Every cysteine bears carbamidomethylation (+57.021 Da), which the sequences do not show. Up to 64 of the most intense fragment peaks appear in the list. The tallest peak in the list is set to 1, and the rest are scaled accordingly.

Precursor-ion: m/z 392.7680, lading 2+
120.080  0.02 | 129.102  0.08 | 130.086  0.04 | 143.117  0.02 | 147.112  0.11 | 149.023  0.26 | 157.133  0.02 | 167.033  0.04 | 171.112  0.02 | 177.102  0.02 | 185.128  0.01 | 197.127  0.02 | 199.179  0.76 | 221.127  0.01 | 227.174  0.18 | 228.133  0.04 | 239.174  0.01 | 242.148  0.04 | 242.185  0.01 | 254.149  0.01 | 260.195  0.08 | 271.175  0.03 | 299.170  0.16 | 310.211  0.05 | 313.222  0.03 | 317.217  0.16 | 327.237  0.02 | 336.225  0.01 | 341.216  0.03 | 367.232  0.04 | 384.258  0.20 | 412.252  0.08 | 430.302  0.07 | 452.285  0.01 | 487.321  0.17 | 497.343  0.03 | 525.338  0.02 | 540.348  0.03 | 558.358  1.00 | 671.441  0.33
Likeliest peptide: LLAGLGLK
Probability correct: 0.99
Other contenders: n/a
PTMs: none; Theoretical neutral mass: 783.5218 Da; Precursor error: -0.5 ppm; Precursor neutral mass: 783.521 Da
Identified fragments: y1-H2O 129.102, y1-NH3 130.086, int GL-CO 143.117, y1 147.112, int LA-CO 157.133, int GL 171.112, int LA 185.128, a2 199.179, b2 227.174, int GLG 228.133, int LAG 242.148, y2-H2O 242.185, y2 260.195, int AGLG 299.170, y3 317.217, y7(2+) 336.225, int GLGL 341.216, y4 430.302, y5 487.321, a6 497.343, b6 525.338, y6 558.358, y7 671.441

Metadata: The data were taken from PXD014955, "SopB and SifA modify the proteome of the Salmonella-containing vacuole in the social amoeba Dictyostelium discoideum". Species in the dataset: Dictyostelium discoideum and Salmonella enterica subsp. enterica serovar Typhimurium str. 14028S. Sample details: fraction: gel slice 4. Proteins were cut into peptides with trypsin. Acquisition details: instrument Q Exactive, fragmentation HCD.